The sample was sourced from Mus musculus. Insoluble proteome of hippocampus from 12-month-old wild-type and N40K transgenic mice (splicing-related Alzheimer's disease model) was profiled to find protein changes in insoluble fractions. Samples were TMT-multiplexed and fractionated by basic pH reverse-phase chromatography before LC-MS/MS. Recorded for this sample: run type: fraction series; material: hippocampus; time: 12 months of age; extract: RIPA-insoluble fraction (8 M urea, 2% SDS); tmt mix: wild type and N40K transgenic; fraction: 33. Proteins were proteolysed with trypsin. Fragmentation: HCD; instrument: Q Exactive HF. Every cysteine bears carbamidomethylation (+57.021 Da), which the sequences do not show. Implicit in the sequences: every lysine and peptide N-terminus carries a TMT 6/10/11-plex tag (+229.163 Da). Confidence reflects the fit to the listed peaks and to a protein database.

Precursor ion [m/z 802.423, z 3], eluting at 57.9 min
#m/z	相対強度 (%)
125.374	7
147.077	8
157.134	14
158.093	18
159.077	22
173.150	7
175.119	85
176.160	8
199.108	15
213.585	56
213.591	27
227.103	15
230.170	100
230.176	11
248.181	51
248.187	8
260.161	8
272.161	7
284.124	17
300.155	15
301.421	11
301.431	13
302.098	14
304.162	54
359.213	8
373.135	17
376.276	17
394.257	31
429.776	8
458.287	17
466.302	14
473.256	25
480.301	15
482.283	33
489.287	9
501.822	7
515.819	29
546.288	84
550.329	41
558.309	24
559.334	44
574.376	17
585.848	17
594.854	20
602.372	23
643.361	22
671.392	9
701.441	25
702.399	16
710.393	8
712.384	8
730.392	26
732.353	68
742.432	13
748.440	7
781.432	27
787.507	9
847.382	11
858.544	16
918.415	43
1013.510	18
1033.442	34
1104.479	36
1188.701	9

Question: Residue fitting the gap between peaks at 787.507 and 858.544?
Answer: Here the gap is 71.037, a match for alanine (A) with its residue mass of 71.037.

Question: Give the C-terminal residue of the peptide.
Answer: Arginine, written R.

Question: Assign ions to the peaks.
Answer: 175.119 y1 | 304.162 y2 | 546.288 y4 | 732.353 y6 | 847.382 y7 | 918.415 y8 | 1033.442 y9 | 1104.479 y10 | 787.507 b3 | 394.257 b3++ | 858.544 b4 | 429.776 b4++ | 480.301 b5++ | 515.819 b6++ | 559.334 b7++ | 1188.701 b8 | 594.854 b8++ | 158.093 y1-NH3 | 550.329 b7-H2O++ | 585.848 b8-H2O++ | 159.077 int. AS | 272.161 int. SAL | 300.155 int. LAD | 302.098 int. DAD | 373.135 int. ADAD | 230.170 cleaved tag

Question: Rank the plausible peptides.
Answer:
1. KAEATASALADADADLEER, probability 99%

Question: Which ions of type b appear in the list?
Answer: b3, b4, b5, b6, b7 and b8.

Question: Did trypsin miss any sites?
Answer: n = 1; after K1.